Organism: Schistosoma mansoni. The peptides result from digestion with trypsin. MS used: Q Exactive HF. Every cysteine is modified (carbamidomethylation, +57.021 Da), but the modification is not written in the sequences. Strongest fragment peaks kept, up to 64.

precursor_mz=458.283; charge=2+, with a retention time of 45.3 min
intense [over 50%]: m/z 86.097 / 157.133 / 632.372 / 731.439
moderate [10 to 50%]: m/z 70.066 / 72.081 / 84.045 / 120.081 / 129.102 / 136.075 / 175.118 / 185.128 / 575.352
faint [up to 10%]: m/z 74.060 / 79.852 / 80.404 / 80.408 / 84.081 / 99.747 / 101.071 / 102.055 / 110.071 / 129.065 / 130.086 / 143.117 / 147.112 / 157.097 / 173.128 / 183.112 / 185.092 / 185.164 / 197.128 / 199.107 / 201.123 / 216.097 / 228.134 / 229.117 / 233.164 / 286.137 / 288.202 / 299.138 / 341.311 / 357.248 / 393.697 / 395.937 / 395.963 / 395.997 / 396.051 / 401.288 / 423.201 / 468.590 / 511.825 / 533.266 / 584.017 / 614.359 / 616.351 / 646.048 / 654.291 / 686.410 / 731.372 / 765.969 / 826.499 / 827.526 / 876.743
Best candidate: AIVGSSLLR 0.99
PTMs: none
Chemical formula: C40H74N12O12
Explained intensity: 66%
Bond coverage: 6 of 8
Protein match: BTB domain-containing protein (A0A5K4F8A7)
Taxon: Schistosoma mansoni
Residues whose order the peaks leave open: A1-I2
Fragment ions: 72.081 -> immonium V, 86.097 -> immonium L/I, 129.102 -> internal VG-CO, 157.097 -> internal VG, 157.133 -> a2, 173.128 -> internal SL-CO, 175.118 -> y1, 183.112 -> internal SL-H2O, 185.128 -> b2, 201.123 -> internal SL, 288.202 -> y2, 401.288 -> y3, 575.352 -> y5, 614.359 -> y6-H2O, 632.372 -> y6, 731.439 -> y7